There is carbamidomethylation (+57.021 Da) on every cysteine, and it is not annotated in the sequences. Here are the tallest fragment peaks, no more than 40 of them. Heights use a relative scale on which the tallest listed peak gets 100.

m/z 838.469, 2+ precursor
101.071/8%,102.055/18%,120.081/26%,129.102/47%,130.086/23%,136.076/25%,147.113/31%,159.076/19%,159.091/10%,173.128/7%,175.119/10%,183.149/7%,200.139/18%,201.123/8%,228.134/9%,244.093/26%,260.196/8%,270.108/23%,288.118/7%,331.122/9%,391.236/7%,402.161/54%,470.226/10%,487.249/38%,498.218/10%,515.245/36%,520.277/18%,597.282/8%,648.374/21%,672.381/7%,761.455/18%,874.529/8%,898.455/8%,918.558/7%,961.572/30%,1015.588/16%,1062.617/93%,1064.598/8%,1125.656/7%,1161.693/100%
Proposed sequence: ASENIVTSILKEMLK (99%)
Protein match: Fibrous sheath-interacting protein 2 (FSIP2, Q5CZC0)
Peak annotations: 102.055 -> Imm-E, 129.102 -> y1-H2O, 130.086 -> y1-NH3, 147.113 -> y1, 159.076 -> b2, 173.128 -> int. VT-CO, 200.139 -> int. NI-CO, 201.123 -> int. VT, 228.134 -> int. NI, 244.093 -> int. EN, 260.196 -> y2, 270.108 -> b3-H2O, 288.118 -> b3, 331.122 -> int. SEN, 391.236 -> y3, 402.161 -> b4, 487.249 -> a5, 498.218 -> b5-NH3, 515.245 -> b5, 520.277 -> y4, 597.282 -> b6-NH3, 648.374 -> y5, 761.455 -> y6, 898.455 -> b9-NH3, 961.572 -> y8, 1062.617 -> y9, 1161.693 -> y10

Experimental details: Sample: Homo sapiens. Recorded for this sample: material: ejaculated spermatozoa. Proteolysis was carried out with trypsin. The data were collected using HCD fragmentation.